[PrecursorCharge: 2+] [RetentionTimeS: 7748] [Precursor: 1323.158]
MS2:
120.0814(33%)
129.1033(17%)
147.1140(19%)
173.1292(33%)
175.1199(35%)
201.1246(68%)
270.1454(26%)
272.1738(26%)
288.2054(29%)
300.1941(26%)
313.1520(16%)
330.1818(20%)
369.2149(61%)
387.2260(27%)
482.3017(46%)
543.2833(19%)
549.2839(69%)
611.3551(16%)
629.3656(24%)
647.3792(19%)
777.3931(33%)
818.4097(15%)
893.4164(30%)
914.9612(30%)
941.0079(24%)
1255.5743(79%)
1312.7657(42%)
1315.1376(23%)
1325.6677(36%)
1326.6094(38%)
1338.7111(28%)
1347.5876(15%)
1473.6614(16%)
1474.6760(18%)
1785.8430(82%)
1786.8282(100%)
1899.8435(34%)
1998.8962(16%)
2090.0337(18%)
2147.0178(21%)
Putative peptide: TVVSIFVNPSQFAPHEDLDNYPR
Confidence: 99%
Calculated monoisotopic mass: 2644.2922 Da | Matched intensity: 61% | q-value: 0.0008 | Organism: Candida albicans | Precursor neutral mass: 2644.301 Da | Stretches of unproven order: T1-V2, I5-F6, P9-Q11, P14-D17, L18-D19, N20-Y21
Peak identities: imm F 120.0814 | a(2) 173.1292 | y(1) 175.1199 | b(2) 201.1246 | y(2) 272.1738 | b(3) 300.1941 | internal PSQ 313.1520 | b(4)-18 369.2149 | b(4) 387.2260 | b(5)-18 482.3017 | y(4) 549.2839 | b(6)-18 629.3656 | b(6) 647.3792 | y(6) 777.3931 | y(15)(2+) 893.4164 | y(10) 1255.5743 | y(11) 1326.6094 | y(12) 1473.6614 | y(12) 13C 1474.6760 | y(15) 1785.8430 | y(16) 1899.8435

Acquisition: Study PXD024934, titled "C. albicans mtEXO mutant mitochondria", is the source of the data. Sample source (organism): Candida albicans. The sample: material: isolated mitochondria; extract: FASP trypsin digest. Enzymatic digestion was performed using trypsin. Spectra from LTQ Orbitrap Elite, fragmentation method HCD.